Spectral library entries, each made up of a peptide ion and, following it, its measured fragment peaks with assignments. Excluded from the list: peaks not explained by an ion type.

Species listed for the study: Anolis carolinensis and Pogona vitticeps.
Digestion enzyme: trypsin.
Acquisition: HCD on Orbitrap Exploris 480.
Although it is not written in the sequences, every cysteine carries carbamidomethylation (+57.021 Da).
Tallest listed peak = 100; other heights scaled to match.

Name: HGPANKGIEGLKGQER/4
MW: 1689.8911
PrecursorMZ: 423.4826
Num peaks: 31
110.072 78 immonium H
143.118 29 internal GI-CO
155.083 8 internal GP
167.094 8 a_2
171.114 11 internal GI
175.121 13 y_1
195.089 27 b_2
294.157 9 b_6-H2O++
294.649 8 b_6-NH3++
300.661 8 y_5-NH3++
304.163 12 y_2
309.174 17 y_5++
322.669 9 b_7-H2O++
323.161 13 b_7-NH3++
335.183 9 a_4
363.179 30 b_4
394.226 19 y_7++
419.223 45 parent-NH3++++
419.475 17 parent-NH3++++ isotope
432.222 8 y_3
449.740 18 y_8-H2O++
458.750 20 y_8++
477.225 15 b_5
489.244 100 y_4
518.617 17 y_15+++
543.801 59 y_10++
600.307 9 y_5-NH3
607.849 10 y_11++
617.344 31 y_5
787.443 15 y_7
916.487 12 y_8
Conf.: very strong

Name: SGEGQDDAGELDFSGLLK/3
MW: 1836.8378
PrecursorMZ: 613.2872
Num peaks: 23
120.081 42 immonium F
129.103 59 y_1-H2O
130.087 12 y_1-NH3
145.061 11 b_2
147.113 23 y_1
187.072 33 internal GE
201.123 12 internal LD-CO
229.120 11 internal LD
235.110 9 internal FS
258.144 11 internal SGL
260.198 17 y_2
274.105 15 b_3
430.303 19 y_4
459.184 9 b_5
517.335 33 y_5
574.211 9 b_6
664.406 49 y_6
689.238 15 b_7
761.413 11 y_7-H2O
779.433 100 y_7
892.509 39 y_8
928.331 20 b_10-H2O
946.349 12 b_10
Conf.: very strong

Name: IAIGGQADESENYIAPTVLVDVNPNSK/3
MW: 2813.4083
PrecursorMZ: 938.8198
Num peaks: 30
129.103 19 y_1-H2O
136.076 100 immonium Y
171.114 12 internal IG
181.098 23 internal PT-H2O
185.129 15 b_2
199.108 15 internal PT
234.147 12 y_2
280.166 16 internal PTV-H2O
298.178 14 internal PTV
411.261 19 internal PTVL
428.219 11 y_4-NH3
445.243 47 y_4
542.263 7 y_5-NH3
559.284 22 y_5
611.355 8 b_7
641.855 17 y_12++
658.352 21 y_6
726.387 7 b_8
773.379 40 y_7
855.424 12 b_9
872.452 43 y_8
942.451 8 b_10
985.539 47 y_9
1071.505 13 b_11
1084.608 15 y_10
1168.517 9 b_12-NH3
1185.542 52 b_12
1282.706 58 y_12
1348.602 29 b_13
1353.745 28 y_13
Conf.: very strong